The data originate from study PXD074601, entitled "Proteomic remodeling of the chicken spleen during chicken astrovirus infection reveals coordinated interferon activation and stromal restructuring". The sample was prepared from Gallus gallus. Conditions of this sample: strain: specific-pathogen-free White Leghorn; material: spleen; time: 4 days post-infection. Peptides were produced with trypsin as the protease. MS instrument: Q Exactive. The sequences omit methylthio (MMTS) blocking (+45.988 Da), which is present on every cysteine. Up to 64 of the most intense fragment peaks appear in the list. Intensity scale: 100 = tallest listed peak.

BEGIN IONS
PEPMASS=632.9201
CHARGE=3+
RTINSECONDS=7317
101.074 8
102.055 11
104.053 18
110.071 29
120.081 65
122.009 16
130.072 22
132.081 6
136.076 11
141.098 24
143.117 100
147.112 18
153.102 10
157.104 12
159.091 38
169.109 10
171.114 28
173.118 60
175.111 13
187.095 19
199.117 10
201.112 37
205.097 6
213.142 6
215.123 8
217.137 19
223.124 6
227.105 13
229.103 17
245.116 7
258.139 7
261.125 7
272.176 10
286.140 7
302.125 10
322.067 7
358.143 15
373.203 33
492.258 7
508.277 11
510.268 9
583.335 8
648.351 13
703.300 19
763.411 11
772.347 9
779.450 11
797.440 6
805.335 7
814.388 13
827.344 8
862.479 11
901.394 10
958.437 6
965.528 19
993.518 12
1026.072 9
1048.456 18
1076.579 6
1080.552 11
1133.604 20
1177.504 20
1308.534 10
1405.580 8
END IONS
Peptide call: AVDGCPMEFECIHPEK [very high]
Modified residues: only the fixed ones
Calculated monoisotopic mass: 1895.7385 Da
Precursor mass error: +0.0 ppm
Matched intensity: 43%
From protein: Copine-3 (CPNE1, A0A8V0ZZN9)
Protein positions: 237-252
Species: Gallus gallus
Observed mass: 1895.738 Da
Residues whose order the peaks leave open: A1-V2, G4-C5, C11-I12, P14-E15
Peaks accounted for: 143.117 -> a2 | 120.081 -> imm. F | 373.203 -> y3 | 110.071 -> imm. H | 171.114 -> b2 | 1177.504 -> y9 | 703.300 -> y11²⁺ | 147.112 -> y1 | 1048.456 -> y8 | 104.053 -> imm. M | 358.143 -> int(PME) | 102.055 -> imm. E | 153.102 -> b2-H2O | 901.394 -> y7 | 1308.534 -> y10 | 510.268 -> y4 | 772.347 -> y6 | 1405.580 -> y11 | 286.140 -> b3 | 492.258 -> y4-H2O